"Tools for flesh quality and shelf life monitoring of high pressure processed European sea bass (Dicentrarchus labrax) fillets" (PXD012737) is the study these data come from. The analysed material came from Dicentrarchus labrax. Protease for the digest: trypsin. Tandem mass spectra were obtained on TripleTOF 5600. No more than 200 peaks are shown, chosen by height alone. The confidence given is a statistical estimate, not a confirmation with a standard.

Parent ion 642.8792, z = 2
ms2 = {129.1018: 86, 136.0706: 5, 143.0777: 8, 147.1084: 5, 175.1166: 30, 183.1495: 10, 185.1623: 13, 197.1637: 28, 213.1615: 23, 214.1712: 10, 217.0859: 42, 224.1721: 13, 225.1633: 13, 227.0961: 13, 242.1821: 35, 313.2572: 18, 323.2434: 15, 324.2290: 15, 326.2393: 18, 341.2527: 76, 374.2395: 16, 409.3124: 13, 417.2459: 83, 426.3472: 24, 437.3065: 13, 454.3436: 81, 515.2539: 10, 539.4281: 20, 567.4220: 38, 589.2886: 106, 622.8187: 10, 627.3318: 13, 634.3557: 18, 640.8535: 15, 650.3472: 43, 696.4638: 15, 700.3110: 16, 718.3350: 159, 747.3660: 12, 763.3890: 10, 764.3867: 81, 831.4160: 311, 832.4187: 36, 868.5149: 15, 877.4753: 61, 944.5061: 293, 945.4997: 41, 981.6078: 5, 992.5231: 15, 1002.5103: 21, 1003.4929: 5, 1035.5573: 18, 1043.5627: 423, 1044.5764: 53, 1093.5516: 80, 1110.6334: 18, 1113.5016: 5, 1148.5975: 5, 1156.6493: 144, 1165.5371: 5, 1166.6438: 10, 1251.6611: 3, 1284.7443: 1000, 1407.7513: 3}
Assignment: KLVILEGDLER (prob. 50%) or KLVIIEGDLER (prob. 50%)
Precursor neutral mass: 1283.744 Da
Fragment ions, assuming the first: y1 (175.1166); b2-H2O (224.1721); b2-NH3 (225.1633); b2 (242.1821); a3 (313.2572); b3-H2O (323.2434); b3-NH3 (324.2290); int(LVI) (326.2393); b3 (341.2527); y3 (417.2459); b4-NH3 (437.3065); b4 (454.3436); y4-NH3 (515.2539); a5 (539.4281); b5 (567.4220); y5 (589.2886); p-NH3++ (634.3557); b6 (696.4638); y6-H2O (700.3110); y6 (718.3350); y7 (831.4160); y7 13C (832.4187); b8 (868.5149); y8 (944.5061); b9 (981.6078); y9 (1043.5627); b10 (1110.6334); y10 (1156.6493); p (1284.7443)